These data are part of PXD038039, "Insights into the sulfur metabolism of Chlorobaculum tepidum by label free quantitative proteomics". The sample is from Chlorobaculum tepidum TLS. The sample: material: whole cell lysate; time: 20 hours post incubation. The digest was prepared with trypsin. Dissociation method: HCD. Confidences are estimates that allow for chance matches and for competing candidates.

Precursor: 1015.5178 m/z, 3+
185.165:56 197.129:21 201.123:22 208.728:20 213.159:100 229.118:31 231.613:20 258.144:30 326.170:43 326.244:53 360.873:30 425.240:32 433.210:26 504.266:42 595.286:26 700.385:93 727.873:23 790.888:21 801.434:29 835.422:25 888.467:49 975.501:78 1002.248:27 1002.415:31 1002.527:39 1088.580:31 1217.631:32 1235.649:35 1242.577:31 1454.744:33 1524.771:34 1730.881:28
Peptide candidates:
* VLIMSTDVAHSLADAFGVELSSTPVEVEK [90%]
Mods: none | Chemical formula: C134H218N32O46S | Calculated mass: 3043.5424 Da | Intensity explained: 67% | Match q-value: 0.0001 | Protein match: arsenite-transporting ATPase (CT1939, Q8KB52) | Protein positions: 32-60 | Precursor neutral mass: 3043.532 Da | Order not fixed by the main ion series: V1-L2, M4-A15, F16-V18, P24-V25, E26-K29
Peak annotations: 185.165 a2 | 197.129 int(PV) | 201.123 int(SL) | 213.159 b2 | 229.118 int(VE) | 258.144 y2-H2O | 326.170 int(PVE) | 326.244 b3 | 425.240 int(PVEV) | 433.210 int(IMST) | 504.266 y4 | 700.385 y6 | 801.434 y7 | 888.467 y8 | 975.501 y9 | 1088.580 y10 | 1217.631 y11 | 1524.771 b15